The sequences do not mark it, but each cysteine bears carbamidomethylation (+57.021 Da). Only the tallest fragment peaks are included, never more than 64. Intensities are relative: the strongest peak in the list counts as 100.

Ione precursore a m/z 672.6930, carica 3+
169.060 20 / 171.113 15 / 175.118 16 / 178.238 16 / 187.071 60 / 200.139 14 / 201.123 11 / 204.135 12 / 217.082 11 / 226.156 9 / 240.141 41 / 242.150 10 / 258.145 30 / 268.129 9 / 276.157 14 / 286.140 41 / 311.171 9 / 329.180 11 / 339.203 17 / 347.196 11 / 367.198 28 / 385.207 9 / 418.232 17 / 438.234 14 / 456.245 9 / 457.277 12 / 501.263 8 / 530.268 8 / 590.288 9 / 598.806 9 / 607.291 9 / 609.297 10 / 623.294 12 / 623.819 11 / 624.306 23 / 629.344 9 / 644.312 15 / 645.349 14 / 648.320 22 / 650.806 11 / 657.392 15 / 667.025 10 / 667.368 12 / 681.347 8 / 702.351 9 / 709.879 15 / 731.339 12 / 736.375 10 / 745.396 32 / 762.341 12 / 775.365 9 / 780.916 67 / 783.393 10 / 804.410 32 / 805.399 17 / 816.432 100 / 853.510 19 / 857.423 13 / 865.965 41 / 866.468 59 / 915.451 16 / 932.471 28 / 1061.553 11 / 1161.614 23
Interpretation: EGVVAAAEKTKQGVTEAAEK
Estimated probability: 99%
Other candidates: none
Modified residues: none
Precursor mass error: +1.8 ppm
Intensity explained: 63%
Backbone bonds with an ion: 14 of 19
Protein: Beta-synuclein (Sncb, Q91ZZ3)
Taxon: Mus musculus
Order taken from the database: E1-G2, T10-K11, G13-V14, T15-E16, E19-K20
Peaks accounted for:
169.060 20 = b2-H2O / 171.113 15 = VA internal / 175.118 16 = unassigned / 178.238 16 = unassigned / 187.071 60 = b2 / 200.139 14 = unassigned / 201.123 11 = VT internal / 204.135 12 = unassigned / 217.082 11 = unassigned / 226.156 9 = unassigned / 240.141 41 = unassigned / 242.150 10 = VAA internal / 258.145 30 = a3 / 268.129 9 = b3-H2O / 276.157 14 = y2 / 286.140 41 = b3 / 311.171 9 = unassigned / 329.180 11 = y3-H2O / 339.203 17 = unassigned / 347.196 11 = y3 / 367.198 28 = b4-H2O / 385.207 9 = b4 / 418.232 17 = y4 / 438.234 14 = b5-H2O / 456.245 9 = b5 / 457.277 12 = unassigned / 501.263 8 = unassigned / 530.268 8 = unassigned / 590.288 9 = unassigned / 598.806 9 = unassigned / 607.291 9 = unassigned / 609.297 10 = unassigned / 623.294 12 = unassigned / 623.819 11 = unassigned / 624.306 23 = unassigned / 629.344 9 = unassigned / 644.312 15 = unassigned / 645.349 14 = y12(2+) / 648.320 22 = y6 / 650.806 11 = unassigned / 657.392 15 = unassigned / 667.025 10 = parent-NH3(3+) / 667.368 12 = unassigned / 681.347 8 = unassigned / 702.351 9 = unassigned / 709.879 15 = y13(2+) / 731.339 12 = unassigned / 736.375 10 = unassigned / 745.396 32 = y14(2+) / 762.341 12 = unassigned / 775.365 9 = unassigned / 780.916 67 = y15(2+) / 783.393 10 = unassigned / 804.410 32 = y8 / 805.399 17 = unassigned / 816.432 100 = y16(2+) / 853.510 19 = unassigned / 857.423 13 = unassigned / 865.965 41 = y17(2+) / 866.468 59 = y17(2+) iso1 / 915.451 16 = y9-NH3 / 932.471 28 = y9 / 1061.553 11 = unassigned / 1161.614 23 = y11

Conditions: Sample: Mus musculus. Conditions of this sample: strain: C57; material: sensorimotor cortex homogenate; treatment: alpha-synuclein preformed fibrils; time: 3 months post-injection; extract: phosphopeptide enrichment (PolyMAC). enzyme=trypsin. The spectra come from Orbitrap Fusion Lumos, and fragmentation was by HCD.